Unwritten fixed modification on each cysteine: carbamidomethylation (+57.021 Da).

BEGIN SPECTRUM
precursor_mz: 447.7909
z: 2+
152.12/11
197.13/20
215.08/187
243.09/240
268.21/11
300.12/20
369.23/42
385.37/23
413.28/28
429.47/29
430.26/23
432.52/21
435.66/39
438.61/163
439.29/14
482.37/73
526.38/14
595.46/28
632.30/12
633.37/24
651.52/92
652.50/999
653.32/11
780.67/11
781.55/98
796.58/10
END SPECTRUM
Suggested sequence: LEGLITIK[Label:13C(6)15N(2)]
Chance of being right: 99%
PTMs: a heavy SILAC label on K8
Precursor error: -0.5 ppm
Share of listed intensity explained: 85%
Bonds covered: 6 of 7
From protein: Inosine-5'-monophosphate dehydrogenase (guaB, P65169)
Position in protein: 194-201
Residues whose order the peaks leave open: I7-K8
Fragment matches: 652.50 y6, 243.09 b2, 215.08 a2, 438.61 parent-H2O++, 781.55 y7, 482.37 y4, 369.23 y3, 595.46 y5, 413.28 b4, 300.12 b3, 526.38 b5, 653.32 y6 M+1, 268.21 y2

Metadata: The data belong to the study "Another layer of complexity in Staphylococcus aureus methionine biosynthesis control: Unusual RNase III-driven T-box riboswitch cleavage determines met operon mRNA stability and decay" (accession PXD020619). The sample was taken from Staphylococcus aureus subsp. aureus str. Newman. Experimental condition: strain: Newman; material: cells; medium: chemically defined medium without methionine; treatment: methionine addition after methionine deprivation; dose: 10 mM methionine. Proteins were subjected to digestion with trypsin. MS2 resolution: low (0.5 m/z tolerance).